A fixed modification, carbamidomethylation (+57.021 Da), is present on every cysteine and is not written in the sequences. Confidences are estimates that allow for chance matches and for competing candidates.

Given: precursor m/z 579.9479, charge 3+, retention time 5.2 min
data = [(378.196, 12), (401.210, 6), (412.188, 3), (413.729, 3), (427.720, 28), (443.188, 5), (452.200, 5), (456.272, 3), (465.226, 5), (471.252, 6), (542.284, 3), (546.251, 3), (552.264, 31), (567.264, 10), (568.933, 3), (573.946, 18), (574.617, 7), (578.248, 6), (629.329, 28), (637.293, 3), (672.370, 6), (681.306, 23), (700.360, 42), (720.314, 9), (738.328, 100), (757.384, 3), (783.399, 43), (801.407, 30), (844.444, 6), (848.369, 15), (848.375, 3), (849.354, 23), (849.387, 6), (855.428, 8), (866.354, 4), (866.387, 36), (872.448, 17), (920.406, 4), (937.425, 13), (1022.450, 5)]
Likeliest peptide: KGEGVSAATAQGESSSGSK
How sure: 99%
Runners-up: none
Molecular formula: C68H116N22O31
Monoisotopic mass: 1736.8177 Da
Explained intensity: 85%
Bond coverage: 10 of 18
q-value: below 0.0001
Observed mass: 1736.822 Da
Identified fragments: 738.328 (y8); 783.399 (b9-H2O); 700.360 (b8); 866.387 (y9); 552.264 (y6); 801.407 (b9); 629.329 (b7); 427.720 (b10-H2O²⁺); 849.354 (y9-NH3); 681.306 (y7); 573.946 (precursor-H2O³⁺); 872.448 (b10); 937.425 (y10); 378.196 (y4); 720.314 (y8-H2O); 855.428 (b10-NH3); 471.252 (b5); 401.210 (b9²⁺); 672.370 (a8); 465.226 (y5); 920.406 (y10-NH3); 546.251 (y12-H2O²⁺); 848.375 (y9-H2O); 637.293 (b14²⁺)

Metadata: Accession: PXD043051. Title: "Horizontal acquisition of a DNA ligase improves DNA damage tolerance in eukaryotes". Source organism: Adineta vaga. The sample: material: whole animal soluble protein extract. Enzyme: trypsin. Instrument for these spectra: timsTOF Pro.